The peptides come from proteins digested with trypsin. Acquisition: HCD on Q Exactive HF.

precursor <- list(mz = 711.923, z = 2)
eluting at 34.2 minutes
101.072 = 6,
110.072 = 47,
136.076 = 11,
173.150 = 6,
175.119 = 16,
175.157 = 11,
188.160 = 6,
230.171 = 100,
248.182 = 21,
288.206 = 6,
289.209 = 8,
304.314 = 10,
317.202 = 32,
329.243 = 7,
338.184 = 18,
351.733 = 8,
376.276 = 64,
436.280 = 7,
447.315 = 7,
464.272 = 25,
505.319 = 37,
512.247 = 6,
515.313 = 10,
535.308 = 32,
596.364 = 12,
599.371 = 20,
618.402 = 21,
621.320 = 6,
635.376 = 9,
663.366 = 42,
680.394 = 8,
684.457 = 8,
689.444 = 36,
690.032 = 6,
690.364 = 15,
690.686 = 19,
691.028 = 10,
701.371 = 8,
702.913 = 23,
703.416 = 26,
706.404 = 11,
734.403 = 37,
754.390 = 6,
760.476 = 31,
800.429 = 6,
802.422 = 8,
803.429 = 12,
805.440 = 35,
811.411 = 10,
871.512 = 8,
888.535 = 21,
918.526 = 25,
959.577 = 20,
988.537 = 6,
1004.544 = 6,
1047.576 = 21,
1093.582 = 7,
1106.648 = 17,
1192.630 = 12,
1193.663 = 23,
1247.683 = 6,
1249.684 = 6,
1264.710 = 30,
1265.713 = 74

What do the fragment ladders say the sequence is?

The uncharged mass of the precursor at m/z 711.923 (2+) is 1421.831 Da.

y series (read from the C-terminus; start 19.018, water plus a proton):
y1 376.276: +357.258 = K(+229.16)
y2 505.319: +129.043 = E
y3 618.402: +113.083 = L/I
y4 689.444: +71.042 = A
y5 760.476: +71.032 = A
y6 888.535: +128.059 = Q
y7 959.577: +71.042 = A
y8 1106.648: +147.071 = F
Delta (MH+ - last y): 316.19 = S with the terminal +229.16

b series (read from the N-terminus; start 1.007, a proton):
b1 317.202: +316.195 = S with the terminal +229.16
b2 464.272: +147.070 = F
b3 535.308: +71.036 = A
b4 663.366: +128.058 = Q
b5 734.403: +71.037 = A
b6 805.440: +71.037 = A
b7 918.526: +113.086 = L/I
b8 1047.576: +129.050 = E
Remainder from the last b ion to MH+ minus water: 357.25 = K(+229.16)

(tmt)-SFAQAAIEK(tmt) matches; calculated mass 1421.828 Da. The masses do not tell L from I, so that choice is not read from the ladders.

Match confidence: secure
Labelled peaks:
y1	376.276
y2	505.319
y3	618.402
y4	689.444
y5	760.476
y6	888.535
y7	959.577
y8	1106.648
b1	317.202
b2	464.272
b3	535.308
b4	663.366
b5	734.403
b6	805.440
b7	918.526
b8	1047.576
y6-NH3	871.512
a1	289.209
a2	436.280
a4	635.376
a5	706.404
precursor-H2O++	702.913
precursor-NH3++	703.416
imm(Q)	101.072
cleaved tag	230.171